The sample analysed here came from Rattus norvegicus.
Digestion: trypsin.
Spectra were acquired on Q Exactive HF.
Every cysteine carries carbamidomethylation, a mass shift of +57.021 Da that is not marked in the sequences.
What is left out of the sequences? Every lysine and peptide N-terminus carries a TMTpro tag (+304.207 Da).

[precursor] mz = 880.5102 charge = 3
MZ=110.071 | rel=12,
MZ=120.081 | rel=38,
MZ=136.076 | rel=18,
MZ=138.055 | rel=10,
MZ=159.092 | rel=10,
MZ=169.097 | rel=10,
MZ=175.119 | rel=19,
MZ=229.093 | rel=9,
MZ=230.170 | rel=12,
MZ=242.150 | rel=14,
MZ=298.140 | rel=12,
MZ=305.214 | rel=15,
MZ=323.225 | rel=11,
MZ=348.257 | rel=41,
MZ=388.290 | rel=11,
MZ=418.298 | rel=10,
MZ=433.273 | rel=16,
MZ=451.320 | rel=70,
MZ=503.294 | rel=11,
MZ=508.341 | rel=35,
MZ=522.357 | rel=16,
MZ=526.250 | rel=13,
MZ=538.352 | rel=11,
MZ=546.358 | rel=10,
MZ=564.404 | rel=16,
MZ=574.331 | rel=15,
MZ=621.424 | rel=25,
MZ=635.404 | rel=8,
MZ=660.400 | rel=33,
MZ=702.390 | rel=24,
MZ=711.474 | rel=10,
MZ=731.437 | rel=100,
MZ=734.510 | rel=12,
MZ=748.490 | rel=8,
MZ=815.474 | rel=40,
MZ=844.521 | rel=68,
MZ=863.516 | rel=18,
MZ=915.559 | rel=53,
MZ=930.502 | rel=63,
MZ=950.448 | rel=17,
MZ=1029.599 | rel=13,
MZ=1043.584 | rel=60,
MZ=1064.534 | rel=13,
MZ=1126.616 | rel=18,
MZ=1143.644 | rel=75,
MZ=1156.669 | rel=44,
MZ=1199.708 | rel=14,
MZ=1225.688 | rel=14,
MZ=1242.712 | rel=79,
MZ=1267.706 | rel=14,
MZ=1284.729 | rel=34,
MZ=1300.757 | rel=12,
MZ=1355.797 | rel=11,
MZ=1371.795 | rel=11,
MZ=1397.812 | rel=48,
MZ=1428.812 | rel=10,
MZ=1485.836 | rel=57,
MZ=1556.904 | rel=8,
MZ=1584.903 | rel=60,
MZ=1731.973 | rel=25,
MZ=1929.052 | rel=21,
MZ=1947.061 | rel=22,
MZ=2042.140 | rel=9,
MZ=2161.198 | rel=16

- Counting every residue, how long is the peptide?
  Residue count: 21.

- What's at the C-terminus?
  Arginine, i.e. R.

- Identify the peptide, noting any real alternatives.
  1. QINALANNVLQLLDIQASQLR	0.99

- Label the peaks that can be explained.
    175.119 y1
  229.093 internal-NN
  242.150 internal-LQ
  305.214 tag ion
  433.273 b1
  503.294 y4
  546.358 b2
  574.331 y5
  660.400 b3
  702.390 y6
  731.437 b4
  815.474 y7
  844.521 b5
  915.559 b6
  930.502 y8
  1029.599 b7
  1043.584 y9
  1126.616 b8-NH3
  1143.644 b8
  1156.669 y10
  1225.688 b9-NH3
  1242.712 b9
  1267.706 y11-NH3
  1284.729 y11
  1355.797 b10
  1397.812 y12

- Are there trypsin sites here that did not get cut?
  None.

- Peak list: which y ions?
  y1, y4, y5, y6, y7, y8, y9, y10, y11 and y12.

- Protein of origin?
  Abl interactor 1 (Abi1, Q9QZM5), residues 64 to 84.